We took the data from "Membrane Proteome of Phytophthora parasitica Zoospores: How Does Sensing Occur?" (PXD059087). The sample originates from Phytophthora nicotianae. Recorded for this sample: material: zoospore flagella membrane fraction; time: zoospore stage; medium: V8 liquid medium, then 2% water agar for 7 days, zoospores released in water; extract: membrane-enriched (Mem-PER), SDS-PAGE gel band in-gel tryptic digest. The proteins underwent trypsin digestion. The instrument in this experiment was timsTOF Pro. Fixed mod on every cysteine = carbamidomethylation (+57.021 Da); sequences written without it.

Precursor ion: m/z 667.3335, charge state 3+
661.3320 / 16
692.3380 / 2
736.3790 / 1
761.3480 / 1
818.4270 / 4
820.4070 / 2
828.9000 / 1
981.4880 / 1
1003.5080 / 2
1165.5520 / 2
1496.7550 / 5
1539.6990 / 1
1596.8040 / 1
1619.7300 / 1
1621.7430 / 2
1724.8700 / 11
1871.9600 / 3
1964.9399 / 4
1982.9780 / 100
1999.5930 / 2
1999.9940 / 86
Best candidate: QFEVLHQHYTDASVPTK
P(correct): 0.90
Mods: none | Formula: C90H134N24O28 | Monoisotopic mass: 1998.9799 Da | Error: -0.6 ppm | Bond coverage: 5 of 16 | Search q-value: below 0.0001
Interpreted peaks:
m/z 661.3320: prec-H2O+++
m/z 692.3380: y12++
m/z 736.3790: b6-H2O
m/z 818.4270: y8
m/z 981.4880: y9
m/z 1165.5520: b9-NH3
m/z 1496.7550: y13
m/z 1539.6990: b13-NH3
m/z 1724.8700: y15
m/z 1999.9940: prec